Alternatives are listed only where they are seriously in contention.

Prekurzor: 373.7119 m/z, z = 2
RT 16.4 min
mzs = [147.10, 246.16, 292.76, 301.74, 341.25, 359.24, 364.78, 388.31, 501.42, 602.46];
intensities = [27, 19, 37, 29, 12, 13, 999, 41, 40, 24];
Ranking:
1. SGTINVR - confident, 99%
Intensity explained: 98%
Backbone bonds with an ion: 3 of 6
From protein: Precursor of the S-layer proteins (slpA, Q183M8)
Protein positions: 264-270
Organism: Clostridioides difficile
Fragment annotation: 388.31 [y3] | 501.42 [y4] | 602.46 [y5] | 301.74 [y5++] | 246.16 [b3] | 359.24 [b4] | 292.76 [y5-H2O++] | 341.25 [b4-H2O] | 364.78 [p-H2O++]

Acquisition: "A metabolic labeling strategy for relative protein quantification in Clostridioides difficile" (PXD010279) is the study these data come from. Sample source (organism): Clostridioides difficile 630. Recorded for this sample: strain: 630Δerm; material: cells; extract: cytosolic protein fraction; medium: brain heart infusion (BHI) complex medium; time: late exponential phase; internal standard: 15N-labelled cells grown on 15N-CDCM. Digestion enzyme: trypsin. MS/MS on LTQ Orbitrap Velos, fragmentation by CID. Fragment masses are of low resolution, good to about 0.5 m/z.